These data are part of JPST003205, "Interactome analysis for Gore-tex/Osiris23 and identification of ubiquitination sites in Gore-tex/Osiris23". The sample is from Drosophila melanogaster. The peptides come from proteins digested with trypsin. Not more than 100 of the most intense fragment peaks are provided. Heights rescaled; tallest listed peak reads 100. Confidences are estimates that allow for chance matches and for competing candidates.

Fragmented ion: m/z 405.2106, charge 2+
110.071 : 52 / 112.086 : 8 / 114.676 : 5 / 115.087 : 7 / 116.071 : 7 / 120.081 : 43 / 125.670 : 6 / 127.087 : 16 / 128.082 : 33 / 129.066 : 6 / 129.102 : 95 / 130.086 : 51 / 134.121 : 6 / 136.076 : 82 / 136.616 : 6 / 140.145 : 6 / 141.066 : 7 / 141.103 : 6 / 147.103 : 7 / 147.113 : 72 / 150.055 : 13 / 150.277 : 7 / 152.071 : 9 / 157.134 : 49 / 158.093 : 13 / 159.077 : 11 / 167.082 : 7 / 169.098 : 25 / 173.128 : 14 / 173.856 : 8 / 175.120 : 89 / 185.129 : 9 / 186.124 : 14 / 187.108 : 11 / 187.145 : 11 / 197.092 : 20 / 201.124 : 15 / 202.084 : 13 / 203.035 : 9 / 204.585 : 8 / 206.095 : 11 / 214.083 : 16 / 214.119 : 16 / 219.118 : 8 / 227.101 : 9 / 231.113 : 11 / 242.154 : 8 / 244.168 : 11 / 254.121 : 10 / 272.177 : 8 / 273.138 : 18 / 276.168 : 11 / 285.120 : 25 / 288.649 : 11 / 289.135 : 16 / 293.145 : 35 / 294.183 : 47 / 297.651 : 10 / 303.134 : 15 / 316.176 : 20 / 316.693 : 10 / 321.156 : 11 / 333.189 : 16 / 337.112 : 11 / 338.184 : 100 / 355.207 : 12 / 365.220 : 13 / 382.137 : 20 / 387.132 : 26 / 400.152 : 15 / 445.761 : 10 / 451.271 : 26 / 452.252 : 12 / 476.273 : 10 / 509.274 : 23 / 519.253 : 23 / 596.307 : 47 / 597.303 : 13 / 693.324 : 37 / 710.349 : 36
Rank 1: VNSGSAFK
Posterior probability: 99%
Close rivals: n/a
Modified residues: none | Formula: C35H56N10O12 | Error: -1.6 ppm | Bond coverage: 7 of 7 | Order taken from the database: none
Fragment ions:
120.081,immonium F
129.102,y1-18
130.086,y1-17
147.113,y1
186.124,a2
197.092,b2-17
214.119,b2
294.183,y2
303.134,internal SGSA
365.220,y3
452.252,y4
509.274,y5
596.307,y6
693.324,y7-17
710.349,y7